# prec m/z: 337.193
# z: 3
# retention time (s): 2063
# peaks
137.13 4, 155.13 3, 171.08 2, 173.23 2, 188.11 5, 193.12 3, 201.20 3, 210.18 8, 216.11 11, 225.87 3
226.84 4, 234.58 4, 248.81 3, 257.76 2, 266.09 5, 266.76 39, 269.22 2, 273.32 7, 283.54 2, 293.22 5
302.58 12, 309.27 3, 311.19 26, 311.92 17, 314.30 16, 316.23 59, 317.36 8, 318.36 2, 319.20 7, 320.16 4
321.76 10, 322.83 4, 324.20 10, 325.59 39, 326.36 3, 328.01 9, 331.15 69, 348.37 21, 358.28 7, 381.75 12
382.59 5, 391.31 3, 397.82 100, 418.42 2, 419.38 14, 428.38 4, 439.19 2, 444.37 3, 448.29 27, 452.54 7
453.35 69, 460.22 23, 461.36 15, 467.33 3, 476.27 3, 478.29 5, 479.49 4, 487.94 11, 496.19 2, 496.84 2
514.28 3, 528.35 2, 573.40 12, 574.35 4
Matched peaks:
155.13  y1 +K(+8.01)
348.37  y3 +GK(+8.01)
419.38  y4 +A
266.76  y5++ +I
324.20  y6++ +D
397.82  y7++ +F
448.29  y8++ +T
216.11  b2 +NT
478.29  b4 +FD
460.22  b4-H2O
573.40  b5-H2O
574.35  b5-H2O isotope
Candidate: NTFDIAGK(+8.01)K(+8.01) (firm)
PTMs: a heavy SILAC label on K8 and a heavy SILAC label on K9
Molecular formula: C32[13C]12H72N8[15N]4O14
Calculated monoisotopic mass: 1008.5575 Da
Backbone bonds with an ion: 7 of 8
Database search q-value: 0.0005
Source protein: Small ribosomal subunit protein uS4 (rpsD, A6QHQ3)
Protein positions: 70-78
Measured neutral mass: 1008.557 Da

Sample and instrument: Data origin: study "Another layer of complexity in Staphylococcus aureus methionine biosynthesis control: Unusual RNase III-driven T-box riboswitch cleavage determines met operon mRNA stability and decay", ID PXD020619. organism=Staphylococcus aureus subsp. aureus str. Newman. enzyme=trypsin. Fragmentation = CID. Fragments were measured at unit resolution, so match them within 0.5 m/z.